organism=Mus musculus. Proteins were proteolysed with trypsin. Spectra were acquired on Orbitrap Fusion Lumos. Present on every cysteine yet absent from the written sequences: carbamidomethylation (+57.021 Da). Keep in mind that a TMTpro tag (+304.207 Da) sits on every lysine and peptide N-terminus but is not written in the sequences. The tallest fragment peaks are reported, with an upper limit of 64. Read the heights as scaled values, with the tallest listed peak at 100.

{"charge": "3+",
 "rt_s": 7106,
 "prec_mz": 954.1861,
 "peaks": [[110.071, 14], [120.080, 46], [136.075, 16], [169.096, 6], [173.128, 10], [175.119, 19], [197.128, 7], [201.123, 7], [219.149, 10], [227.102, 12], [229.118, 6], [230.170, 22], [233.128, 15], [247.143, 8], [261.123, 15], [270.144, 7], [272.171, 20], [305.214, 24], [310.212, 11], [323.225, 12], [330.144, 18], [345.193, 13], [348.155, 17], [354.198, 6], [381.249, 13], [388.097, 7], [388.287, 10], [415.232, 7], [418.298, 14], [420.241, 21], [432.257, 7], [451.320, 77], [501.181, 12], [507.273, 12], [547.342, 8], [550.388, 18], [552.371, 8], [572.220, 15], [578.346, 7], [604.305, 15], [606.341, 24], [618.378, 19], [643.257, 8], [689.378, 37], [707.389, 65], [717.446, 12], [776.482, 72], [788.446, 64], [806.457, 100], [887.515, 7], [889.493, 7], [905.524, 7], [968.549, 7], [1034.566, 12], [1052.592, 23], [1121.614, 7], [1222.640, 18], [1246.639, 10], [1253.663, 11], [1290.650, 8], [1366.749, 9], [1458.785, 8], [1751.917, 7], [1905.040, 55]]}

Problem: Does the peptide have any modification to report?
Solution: No reportable modification.

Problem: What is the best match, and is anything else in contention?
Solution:
1. DSVTVFVSNLPYSIEEPEVK (confidence 0.99)

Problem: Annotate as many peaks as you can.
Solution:
- b5, 806.457
- y1, 451.320
- y4, 776.482
- b4, 707.389
- b5-H2O, 788.446
- immonium F, 120.080
- b4-H2O, 689.378
- tag ion, 305.214
- b3, 606.341
- b7, 1052.592
- b1, 420.241
- internal PYS-H2O, 330.144
- y2, 550.388
- internal PYS, 348.155
- immonium Y, 136.075
- internal PY-CO, 233.128
- internal PY, 261.123
- internal EP, 227.102
- y6, 1034.566
- b2, 507.273
- b9, 1253.663
- internal VF-CO, 219.149
- internal VT-CO, 173.128
- b10, 1366.749
- internal VF, 247.143
- y5, 905.524
- y5-H2O, 887.515
- b8-H2O, 1121.614
- internal VT, 201.123
- a3, 578.346
- internal EV, 229.118

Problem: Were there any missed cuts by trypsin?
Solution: None.

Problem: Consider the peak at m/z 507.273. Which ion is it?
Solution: m/z 507.273 is labelled b2, which refers to the first 2 residues (DS), charge 1+.

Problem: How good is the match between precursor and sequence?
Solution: Taking 954.1874 as the calculated m/z, the error equals -1.3 ppm.

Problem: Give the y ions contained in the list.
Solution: y1, y2, y4, y5 and y6.